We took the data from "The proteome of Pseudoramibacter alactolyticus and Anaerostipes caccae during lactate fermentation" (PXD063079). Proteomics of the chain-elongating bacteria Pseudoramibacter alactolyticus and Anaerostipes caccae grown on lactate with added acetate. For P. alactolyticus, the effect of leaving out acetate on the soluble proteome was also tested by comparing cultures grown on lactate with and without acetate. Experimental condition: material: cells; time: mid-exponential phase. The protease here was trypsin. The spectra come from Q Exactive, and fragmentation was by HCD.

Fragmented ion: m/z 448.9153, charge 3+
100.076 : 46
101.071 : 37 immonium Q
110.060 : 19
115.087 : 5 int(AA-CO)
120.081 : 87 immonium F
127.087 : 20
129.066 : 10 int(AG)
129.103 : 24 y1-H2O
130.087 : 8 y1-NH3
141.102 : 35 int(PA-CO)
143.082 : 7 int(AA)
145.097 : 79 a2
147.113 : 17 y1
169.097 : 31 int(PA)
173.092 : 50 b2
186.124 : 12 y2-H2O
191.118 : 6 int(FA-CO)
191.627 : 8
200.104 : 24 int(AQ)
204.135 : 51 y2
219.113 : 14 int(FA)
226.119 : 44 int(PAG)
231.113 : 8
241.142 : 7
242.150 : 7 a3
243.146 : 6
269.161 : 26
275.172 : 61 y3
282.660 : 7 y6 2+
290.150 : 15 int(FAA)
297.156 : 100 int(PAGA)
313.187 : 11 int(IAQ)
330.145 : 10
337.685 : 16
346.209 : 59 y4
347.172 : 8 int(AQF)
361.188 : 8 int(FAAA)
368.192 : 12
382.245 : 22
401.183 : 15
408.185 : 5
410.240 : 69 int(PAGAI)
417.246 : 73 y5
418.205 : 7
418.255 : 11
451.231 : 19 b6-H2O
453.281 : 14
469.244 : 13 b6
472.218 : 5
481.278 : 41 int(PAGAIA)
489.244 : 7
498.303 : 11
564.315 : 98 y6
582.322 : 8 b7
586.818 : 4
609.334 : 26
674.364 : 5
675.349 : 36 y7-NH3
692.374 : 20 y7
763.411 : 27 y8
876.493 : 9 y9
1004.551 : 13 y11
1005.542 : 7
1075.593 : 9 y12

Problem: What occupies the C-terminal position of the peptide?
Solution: Lysine (K).

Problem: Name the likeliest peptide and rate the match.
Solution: ATPAGAIAQFAAAGK - 99%

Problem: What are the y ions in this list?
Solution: y1, y2, y3, y4, y5, y6, y7, y8, y9, y11 and y12.

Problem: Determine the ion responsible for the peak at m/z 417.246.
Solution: m/z 417.246, ion y5, the last 5 residues (AAAGK), charge 1+.